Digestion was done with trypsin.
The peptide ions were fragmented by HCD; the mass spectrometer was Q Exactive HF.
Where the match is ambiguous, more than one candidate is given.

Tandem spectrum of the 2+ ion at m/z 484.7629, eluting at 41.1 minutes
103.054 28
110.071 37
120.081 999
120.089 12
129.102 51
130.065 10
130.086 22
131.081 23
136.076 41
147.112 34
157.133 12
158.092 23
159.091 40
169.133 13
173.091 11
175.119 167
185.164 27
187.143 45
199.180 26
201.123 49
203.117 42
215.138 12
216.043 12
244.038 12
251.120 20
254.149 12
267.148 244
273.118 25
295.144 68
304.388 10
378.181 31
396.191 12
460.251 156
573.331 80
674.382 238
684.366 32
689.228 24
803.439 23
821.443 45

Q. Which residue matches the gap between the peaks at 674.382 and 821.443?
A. Spacing 147.061 -> phenylalanine (F), residue mass 147.068.

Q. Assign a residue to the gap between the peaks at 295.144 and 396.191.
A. Observed difference: 101.047. Matching residue: threonine (T). Residue mass: 101.048.

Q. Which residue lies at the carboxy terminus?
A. Arginine, written R.

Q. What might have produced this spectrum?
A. FFTLGLDR - confident

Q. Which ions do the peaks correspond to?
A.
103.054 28 ?
110.071 37 ?
120.081 999 F immonium
120.089 12 ?
129.102 51 ?
130.065 10 ?
130.086 22 ?
131.081 23 ?
136.076 41 ?
147.112 34 ?
157.133 12 ?
158.092 23 y1-NH3
159.091 40 ?
169.133 13 ?
173.091 11 ?
175.119 167 y1
185.164 27 ?
187.143 45 int. TL-CO
199.180 26 ?
201.123 49 ?
203.117 42 ?
215.138 12 int. TL
216.043 12 ?
244.038 12 ?
251.120 20 ?
254.149 12 ?
267.148 244 a2
273.118 25 y2-NH3
295.144 68 b2
304.388 10 ?
378.181 31 b3-H2O
396.191 12 b3
460.251 156 y4
573.331 80 y5
674.382 238 y6
684.366 32 ?
689.228 24 ?
803.439 23 y7-H2O
821.443 45 y7

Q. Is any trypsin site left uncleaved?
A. None present.

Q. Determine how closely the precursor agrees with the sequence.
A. The error is -1.5 ppm, given a calculated m/z of 484.7636.

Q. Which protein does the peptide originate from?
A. Pre-mRNA-splicing factor 38 (PCOR1329_LOCUS48503, A0ABN9UH63, Prorocentrum cordatum), residues 306 to 313.